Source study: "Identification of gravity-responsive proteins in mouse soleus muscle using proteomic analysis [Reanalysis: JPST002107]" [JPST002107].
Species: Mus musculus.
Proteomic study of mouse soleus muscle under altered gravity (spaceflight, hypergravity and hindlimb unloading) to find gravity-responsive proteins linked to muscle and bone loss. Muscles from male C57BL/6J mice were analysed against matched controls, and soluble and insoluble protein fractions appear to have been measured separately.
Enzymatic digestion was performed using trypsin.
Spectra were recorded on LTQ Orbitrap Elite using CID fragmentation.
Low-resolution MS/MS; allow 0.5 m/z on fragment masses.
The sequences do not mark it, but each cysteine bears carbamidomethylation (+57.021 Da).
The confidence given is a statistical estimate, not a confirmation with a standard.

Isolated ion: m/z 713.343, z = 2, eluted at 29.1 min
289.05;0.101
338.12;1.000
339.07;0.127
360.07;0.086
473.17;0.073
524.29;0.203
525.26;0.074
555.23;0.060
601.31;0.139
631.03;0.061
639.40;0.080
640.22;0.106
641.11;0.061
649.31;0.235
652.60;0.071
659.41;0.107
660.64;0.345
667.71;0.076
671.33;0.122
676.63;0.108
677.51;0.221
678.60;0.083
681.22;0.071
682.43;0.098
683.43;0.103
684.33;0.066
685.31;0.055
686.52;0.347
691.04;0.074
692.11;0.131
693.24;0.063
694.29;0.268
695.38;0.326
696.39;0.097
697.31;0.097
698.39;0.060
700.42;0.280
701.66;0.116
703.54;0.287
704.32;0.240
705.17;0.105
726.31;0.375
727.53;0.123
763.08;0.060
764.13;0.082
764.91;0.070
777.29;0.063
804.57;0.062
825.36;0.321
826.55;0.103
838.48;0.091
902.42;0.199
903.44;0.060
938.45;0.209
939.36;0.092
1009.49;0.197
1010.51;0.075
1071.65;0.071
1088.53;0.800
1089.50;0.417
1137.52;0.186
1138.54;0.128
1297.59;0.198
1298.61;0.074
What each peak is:
289.05: b2
338.12: y2
524.29: y4
525.26: y4 isotope
601.31: b5
639.40: y5
649.31: y11++
682.43: b6-H2O
683.43: b6-NH3
700.42: b6
726.31: y6
825.36: y7
826.55: y7 isotope
902.42: b8
903.44: b8 isotope
938.45: y8
939.36: y8 isotope
1009.49: y9
1010.51: y9 isotope
1088.53: b10
1089.50: b10 isotope
1137.52: y10
1138.54: y10 isotope
1297.59: y11
1298.61: y11 isotope
Proposed sequence: KCQALVSDADYR [99%]
Chemical formula: C59H96N18O21S
Monoisotopic mass: 1424.6718 Da
Explained intensity: 55%
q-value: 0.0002
Neutral mass: 1424.671 Da
Order not shown by the fragments: A9-D10, Y11-R12